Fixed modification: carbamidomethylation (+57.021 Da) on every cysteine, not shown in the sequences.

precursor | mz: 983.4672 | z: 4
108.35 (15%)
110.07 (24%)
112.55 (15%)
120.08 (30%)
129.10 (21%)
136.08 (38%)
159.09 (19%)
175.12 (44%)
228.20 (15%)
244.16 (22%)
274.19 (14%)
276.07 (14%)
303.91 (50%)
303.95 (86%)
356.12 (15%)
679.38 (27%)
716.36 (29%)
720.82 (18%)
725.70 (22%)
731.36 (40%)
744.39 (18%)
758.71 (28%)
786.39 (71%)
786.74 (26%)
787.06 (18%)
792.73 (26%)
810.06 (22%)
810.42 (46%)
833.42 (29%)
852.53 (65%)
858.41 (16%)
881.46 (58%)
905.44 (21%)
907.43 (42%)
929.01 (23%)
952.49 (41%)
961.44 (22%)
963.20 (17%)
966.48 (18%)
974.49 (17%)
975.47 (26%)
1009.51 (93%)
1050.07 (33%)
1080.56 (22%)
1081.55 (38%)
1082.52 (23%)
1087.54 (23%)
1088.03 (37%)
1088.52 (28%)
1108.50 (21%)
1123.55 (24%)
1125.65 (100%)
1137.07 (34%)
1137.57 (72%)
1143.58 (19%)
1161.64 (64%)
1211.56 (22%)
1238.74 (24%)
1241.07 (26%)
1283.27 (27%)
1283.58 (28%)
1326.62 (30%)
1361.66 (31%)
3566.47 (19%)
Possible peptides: {"IRDEDKESTFGYVHGVSGPVVTACDMAGAAMYELVR": 0.90}
Calculated monoisotopic mass: 3929.8386 Da; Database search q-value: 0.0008; Source protein: V-type proton ATPase catalytic subunit A (Atp6v1a, P50516); Position in protein: 9-44; Protein's organism: Mus musculus; Neutral mass: 3929.840 Da; Order taken from the database: I1-V20, T22-C24, Y32-L34
Matched peaks: H immonium 110.07 | F immonium 120.08 | Y immonium 136.08 | y1 175.12 | y2 274.19 | y5 679.38 | y6 810.42 | y7 881.46 | b25^3 907.43 | y8 952.49 | y9 1009.51 | y10 1080.56 | b20^2 1087.54 | b20^2 13C 1088.03 | b21^2 1137.07 | b21^2 13C 1137.57 | y12 1326.62

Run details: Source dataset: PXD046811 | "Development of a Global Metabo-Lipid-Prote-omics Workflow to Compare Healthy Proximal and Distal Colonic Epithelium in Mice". Sampled organism(s): Mus musculus. Recorded for this sample: genotype: wild type; health: healthy. Enzyme: trypsin. Note that the data were acquired on Q Exactive HF-X with HCD fragmentation.